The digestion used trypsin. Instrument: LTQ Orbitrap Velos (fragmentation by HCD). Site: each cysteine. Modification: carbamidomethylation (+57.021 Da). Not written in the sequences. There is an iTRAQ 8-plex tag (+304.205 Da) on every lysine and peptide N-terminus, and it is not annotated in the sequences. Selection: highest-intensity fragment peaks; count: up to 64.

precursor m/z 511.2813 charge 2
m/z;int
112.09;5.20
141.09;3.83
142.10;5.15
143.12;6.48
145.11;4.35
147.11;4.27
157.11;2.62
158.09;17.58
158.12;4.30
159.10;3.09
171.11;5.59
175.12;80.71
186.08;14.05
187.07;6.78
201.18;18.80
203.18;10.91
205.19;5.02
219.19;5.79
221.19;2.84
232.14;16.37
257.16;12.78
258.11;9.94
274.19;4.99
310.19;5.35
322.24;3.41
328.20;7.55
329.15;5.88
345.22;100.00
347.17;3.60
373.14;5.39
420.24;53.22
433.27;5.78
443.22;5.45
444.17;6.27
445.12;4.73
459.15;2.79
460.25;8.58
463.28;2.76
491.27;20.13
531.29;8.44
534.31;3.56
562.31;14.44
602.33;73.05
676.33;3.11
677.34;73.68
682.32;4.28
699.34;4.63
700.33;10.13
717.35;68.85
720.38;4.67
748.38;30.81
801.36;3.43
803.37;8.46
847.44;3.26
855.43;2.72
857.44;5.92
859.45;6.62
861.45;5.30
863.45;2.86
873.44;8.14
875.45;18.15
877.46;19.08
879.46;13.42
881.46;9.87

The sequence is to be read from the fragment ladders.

Given a precursor m/z of 511.2813 and a charge of 2+, the neutral mass equals 1020.548 Da.

Starting from water plus a proton (19.018), the y series reads from the C-terminus:
y1 175.12: +156.10 = R
y2 274.19: +99.07 = V
y3 345.22: +71.03 = A
y4 460.25: +115.03 = D
y5 531.29: +71.04 = A
y6 602.33: +71.04 = A
From the final y ion to the whole peptide (MH+): 419.23 = D with the terminal +304.21

b ladder (N-terminus first), start = proton (1.007):
b1 420.24: +419.23 = D with the terminal +304.21
b2 491.27: +71.03 = A
b3 562.31: +71.04 = A
b4 677.34: +115.03 = D
b5 748.38: +71.04 = A
b6 847.44: +99.06 = V
Going from the last b ion to the whole peptide (MH+ minus water): 156.10 = R

Peptide matched to the spectrum: DAADAVR, computed mass 1020.551 Da.

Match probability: 99%
Fragment matches: 112.09: imm(R-NH3) | 143.12: internal AV-CO | 157.11: y1-H2O | 158.09: y1-NH3 | 171.11: internal AV | 175.12: y1 | 187.07: internal AD | 257.16: y2-NH3 | 258.11: internal AAD | 274.19: y2 | 328.20: y3-NH3 | 329.15: internal AADA | 345.22: y3 | 420.24: b1 | 443.22: y4-NH3 | 460.25: y4 | 463.28: a2 | 491.27: b2 | 531.29: y5 | 534.31: a3 | 562.31: b3 | 602.33: y6 | 677.34: b4 | 720.38: a5 | 748.38: b5 | 847.44: b6